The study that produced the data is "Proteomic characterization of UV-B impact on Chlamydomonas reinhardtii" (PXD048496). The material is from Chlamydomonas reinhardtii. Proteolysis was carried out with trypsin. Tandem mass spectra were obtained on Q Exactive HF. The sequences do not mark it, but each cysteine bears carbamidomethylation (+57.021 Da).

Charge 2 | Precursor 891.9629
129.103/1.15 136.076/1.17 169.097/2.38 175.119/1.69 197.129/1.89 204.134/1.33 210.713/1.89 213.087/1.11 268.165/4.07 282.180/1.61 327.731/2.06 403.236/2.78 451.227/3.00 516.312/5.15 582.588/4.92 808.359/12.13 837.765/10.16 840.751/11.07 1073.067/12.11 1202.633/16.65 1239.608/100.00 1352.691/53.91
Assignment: APVYIGFVKEEGFGNR (0.90)
Modified residues: none
Elemental formula: C83H123N21O23
Theoretical neutral mass: 1781.9101 Da
Error: +0.7 ppm
Matched intensity: 70%
Bonds covered: 6 of 15
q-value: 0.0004
Source protein: Uncharacterized protein (CHLRE_03g164000v5, A8IFN3)
Protein positions: 128-143
Species: Chlamydomonas reinhardtii
Precursor neutral mass: 1781.911 Da
Stretches of unproven order: A1-P2, G6-K9, E10-N15
Interpreted peaks: {"immonium Y": 136.076, "b(2)+": 169.097, "y(1)+": 175.119, "int. PV": 197.129, "b(3)+": 268.165, "y(7)+": 808.359, "y(11)+": 1239.608, "y(12)+": 1352.691}